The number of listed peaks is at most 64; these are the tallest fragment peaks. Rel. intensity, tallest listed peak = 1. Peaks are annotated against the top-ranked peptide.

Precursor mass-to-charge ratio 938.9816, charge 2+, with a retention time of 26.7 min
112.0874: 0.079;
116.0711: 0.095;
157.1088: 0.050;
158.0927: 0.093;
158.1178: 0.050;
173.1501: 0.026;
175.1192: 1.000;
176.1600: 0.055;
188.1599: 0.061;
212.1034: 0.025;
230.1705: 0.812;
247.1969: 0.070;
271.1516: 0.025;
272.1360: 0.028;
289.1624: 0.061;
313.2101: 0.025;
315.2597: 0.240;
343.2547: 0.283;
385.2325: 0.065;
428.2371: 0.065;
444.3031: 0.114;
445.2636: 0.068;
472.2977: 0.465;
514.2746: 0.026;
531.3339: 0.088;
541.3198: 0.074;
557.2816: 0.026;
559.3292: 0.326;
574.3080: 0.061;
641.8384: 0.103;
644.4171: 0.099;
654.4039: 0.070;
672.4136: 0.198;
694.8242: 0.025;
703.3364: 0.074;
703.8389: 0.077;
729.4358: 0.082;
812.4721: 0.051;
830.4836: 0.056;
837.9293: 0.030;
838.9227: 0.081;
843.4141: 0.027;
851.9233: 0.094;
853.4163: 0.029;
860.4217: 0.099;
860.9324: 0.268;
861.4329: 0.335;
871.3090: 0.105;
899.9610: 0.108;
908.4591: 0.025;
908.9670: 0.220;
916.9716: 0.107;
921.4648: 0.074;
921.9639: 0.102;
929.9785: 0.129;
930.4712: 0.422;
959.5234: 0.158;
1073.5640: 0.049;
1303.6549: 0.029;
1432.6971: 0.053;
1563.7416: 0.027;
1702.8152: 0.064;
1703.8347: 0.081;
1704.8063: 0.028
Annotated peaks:
175.1192 y1
445.2636 y3
574.3080 y4
343.2547 b1
472.2977 b2
559.3292 b3
672.4136 b4
729.4358 b5
830.4836 b6
959.5234 b7
1073.5640 b8
1303.6549 b10
1432.6971 b11
851.9233 b13(2+)
157.1088 y1-H2O
158.0927 y1-NH3
313.2101 y2-H2O
428.2371 y3-NH3
557.2816 y4-NH3
694.8242 y12-NH3(2+)
541.3198 b3-H2O
654.4039 b4-H2O
812.4721 b6-H2O
843.4141 b13-NH3(2+)
315.2597 a1
444.3031 a2
531.3339 a3
644.4171 a4
929.9785 p-H2O(2+)
930.4712 p-NH3(2+)
271.1516 internal-NR
112.0874 Imm-R-NH3
230.1705 whole tag
Proposed peptide: [TMT6plex]-LQ[Deamidated]SIGTENTEENRR (prob. 99%)
PTMs: a TMT 6/10/11-plex tag on the N-terminus and deamidation on Q2
Precursor error: -0.1 ppm
Intensity explained: 68%

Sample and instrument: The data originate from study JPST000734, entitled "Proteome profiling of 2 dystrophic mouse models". The sample under study is from Mus musculus. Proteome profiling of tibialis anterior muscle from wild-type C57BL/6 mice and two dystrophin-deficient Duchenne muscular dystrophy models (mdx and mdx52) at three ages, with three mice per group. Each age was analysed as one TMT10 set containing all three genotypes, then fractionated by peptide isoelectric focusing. Experimental condition: strain: C57BL/6 background; material: tibialis anterior muscle; health: mixed: healthy and Duchenne muscular dystrophy models; time: 16 weeks of age; multiplexed genotypes: wild type, mdx, mdx52 (3 mice each); fraction: IEF fraction 45. The enzyme used for digestion was trypsin. Mass spectrometer: Q Exactive. Fragmentation method: HCD.